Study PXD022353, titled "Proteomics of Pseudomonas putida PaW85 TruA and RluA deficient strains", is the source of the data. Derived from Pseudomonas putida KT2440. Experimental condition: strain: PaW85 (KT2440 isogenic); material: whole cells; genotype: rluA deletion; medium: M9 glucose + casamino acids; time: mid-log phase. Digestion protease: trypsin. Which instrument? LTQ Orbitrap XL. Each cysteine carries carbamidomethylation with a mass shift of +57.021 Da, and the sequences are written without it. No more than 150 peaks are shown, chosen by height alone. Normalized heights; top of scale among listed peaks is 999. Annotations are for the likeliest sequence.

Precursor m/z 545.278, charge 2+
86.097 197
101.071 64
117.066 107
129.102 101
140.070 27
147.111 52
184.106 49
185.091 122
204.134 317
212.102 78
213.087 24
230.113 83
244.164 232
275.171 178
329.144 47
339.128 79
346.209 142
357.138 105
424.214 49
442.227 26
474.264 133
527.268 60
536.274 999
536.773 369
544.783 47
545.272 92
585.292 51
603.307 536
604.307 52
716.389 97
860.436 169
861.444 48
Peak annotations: y1 +K = 147.111; y2 +G = 204.134; y3 +A = 275.171; y4 +A = 346.209; y5 +Q = 474.264; y6 +E = 603.307; y7 +I = 716.389; y9 +GS = 860.436; b2 +QT = 230.113; y1-H2O = 129.102; y6-H2O = 585.292; b2-H2O = 212.102; b2-NH3 = 213.087; b4-NH3 = 357.138; a1 = 101.071; precursor-H2O++ = 536.274; EQA internal = 329.144; IEQA internal = 442.227; immonium L/I = 86.097; precursor-H2O++ 13C = 536.773; y6 13C = 604.307; y9 13C = 861.444
Potential peptides: {"QTGSIEQAAGK": "99%"}
Molecular formula: C44H76N14O18
Share of listed intensity explained: 82%
Organism: Pseudomonas putida
Residues whose order the peaks leave open: Q1-T2, G3-S4